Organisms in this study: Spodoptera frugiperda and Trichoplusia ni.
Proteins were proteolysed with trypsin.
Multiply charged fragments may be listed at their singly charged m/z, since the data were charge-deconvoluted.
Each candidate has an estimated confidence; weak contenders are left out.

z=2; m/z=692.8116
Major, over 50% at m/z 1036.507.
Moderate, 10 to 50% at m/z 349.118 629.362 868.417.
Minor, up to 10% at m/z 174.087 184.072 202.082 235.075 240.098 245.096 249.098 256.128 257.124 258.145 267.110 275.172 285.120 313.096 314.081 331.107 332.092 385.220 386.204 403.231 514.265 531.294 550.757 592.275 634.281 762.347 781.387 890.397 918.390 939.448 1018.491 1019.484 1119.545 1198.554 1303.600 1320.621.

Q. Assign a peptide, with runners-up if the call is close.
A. {"NSM[Oxidation]PASSYQQQK": "very high, 99%"}

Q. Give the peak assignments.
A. 174.087 (a2), 184.072 (b2-H2O), 202.082 (b2), 235.075 (int. SM[Oxidation]), 245.096 (int. M[Oxidation]P), 256.128 (int. PAS), 257.124 (int. QQ), 258.145 (y2-NH3), 275.172 (y2), 285.120 (b3-CH4SO), 331.107 (b3-H2O), 332.092 (b3-NH3), 349.118 (b3), 385.220 (y3-H2O), 386.204 (y3-NH3), 403.231 (y3), 514.265 (y4-NH3), 531.294 (y4), 592.275 (y10++), 634.281 (int. PASSYQ), 781.387 (y6), 868.417 (y7), 918.390 (b9-CH4SO), 939.448 (y8), 1018.491 (y9-H2O), 1019.484 (y9-NH3), 1036.507 (y9), 1119.545 (y10-CH4SO)

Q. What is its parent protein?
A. RNA-binding protein Luc7-like 2 isoform X1 (LOC126912548, A0A9R0E9U3, Spodoptera frugiperda), residues 175 to 186 (shared; other genes: 1).

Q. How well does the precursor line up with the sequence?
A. The computed m/z is 692.8117; the error is therefore -0.2 ppm.